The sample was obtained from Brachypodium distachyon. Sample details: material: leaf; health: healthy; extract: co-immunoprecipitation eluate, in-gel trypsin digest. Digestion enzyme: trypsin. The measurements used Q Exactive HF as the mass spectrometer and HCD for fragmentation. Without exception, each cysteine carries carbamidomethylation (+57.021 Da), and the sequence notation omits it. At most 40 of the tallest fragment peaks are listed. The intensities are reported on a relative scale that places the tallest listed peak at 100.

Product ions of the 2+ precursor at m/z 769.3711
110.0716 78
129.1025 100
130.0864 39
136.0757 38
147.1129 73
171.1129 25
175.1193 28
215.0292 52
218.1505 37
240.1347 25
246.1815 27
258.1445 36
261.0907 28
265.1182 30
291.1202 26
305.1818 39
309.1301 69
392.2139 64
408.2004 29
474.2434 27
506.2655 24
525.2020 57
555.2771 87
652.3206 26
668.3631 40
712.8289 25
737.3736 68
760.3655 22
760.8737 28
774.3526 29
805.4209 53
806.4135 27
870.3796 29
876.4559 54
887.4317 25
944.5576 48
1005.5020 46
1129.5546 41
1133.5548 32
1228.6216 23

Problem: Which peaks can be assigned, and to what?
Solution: 110.0716 imm H; 129.1025 y(1)-H2O+; 130.0864 y(1)-NH3+; 136.0757 imm Y; 147.1129 y(1)+; 171.1129 b(2)+; 218.1505 y(2)+; 240.1347 b(3)-H2O+; 258.1445 b(3)+; 305.1818 y(3)+; 392.2139 y(4)+; 555.2771 y(5)+; 668.3631 y(6)+; 712.8289 y(13)++; 737.3736 parent-CH4SO++; 760.3655 parent-H2O++; 760.8737 parent-H2O++ M+1; 805.4209 y(7)+; 870.3796 b(8)+; 876.4559 y(8)+; 1005.5020 y(9)+; 1133.5548 y(10)+

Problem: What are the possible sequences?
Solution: LGSM(ox)QEAHIYSSAK
Match probability: 0.99
Alternative assignments: none in contention

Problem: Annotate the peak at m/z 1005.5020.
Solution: m/z 1005.5020 = y(9)+; the last 9 residues (EAHIYSSAK), charge 1+.

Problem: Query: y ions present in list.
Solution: y1, y2, y3, y4, y5, y6, y7, y8, y9, y10 and y13.